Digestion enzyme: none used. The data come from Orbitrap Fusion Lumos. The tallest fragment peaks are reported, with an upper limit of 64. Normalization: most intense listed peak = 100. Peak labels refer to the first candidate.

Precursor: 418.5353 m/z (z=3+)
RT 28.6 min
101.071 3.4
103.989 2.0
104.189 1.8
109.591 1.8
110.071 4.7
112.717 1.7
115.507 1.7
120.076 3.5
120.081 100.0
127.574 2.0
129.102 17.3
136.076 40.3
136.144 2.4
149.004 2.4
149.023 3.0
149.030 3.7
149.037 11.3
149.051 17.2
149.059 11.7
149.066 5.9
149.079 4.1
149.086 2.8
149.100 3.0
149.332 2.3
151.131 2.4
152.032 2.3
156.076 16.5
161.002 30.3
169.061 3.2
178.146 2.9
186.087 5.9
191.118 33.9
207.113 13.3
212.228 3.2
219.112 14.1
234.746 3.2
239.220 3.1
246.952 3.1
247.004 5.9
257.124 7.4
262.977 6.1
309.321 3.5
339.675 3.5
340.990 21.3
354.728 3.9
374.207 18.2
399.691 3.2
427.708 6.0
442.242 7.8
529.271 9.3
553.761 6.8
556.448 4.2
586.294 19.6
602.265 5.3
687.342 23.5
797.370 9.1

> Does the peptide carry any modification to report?
No modifications to list.

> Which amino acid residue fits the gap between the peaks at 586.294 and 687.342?
Between the peaks lies a gap of 101.048, matching threonine (T), for which the residue mass is 101.048.

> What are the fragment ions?
156.08 y1, 257.12 y2, 442.24 y4, 529.27 y5, 586.29 y6, 687.34 y7, 553.76 y11++, 219.11 b2, 399.69 y8-NH3++, 427.71 y9-H2O++, 191.12 a2, 186.09 int GQ, 101.07 Imm-Q, 110.07 Imm-H, 120.08 Imm-F, 136.08 Imm-Y

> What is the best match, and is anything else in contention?
FAYGQTGSGKTH
Estimated probability: 99%
Alternatives: none in contention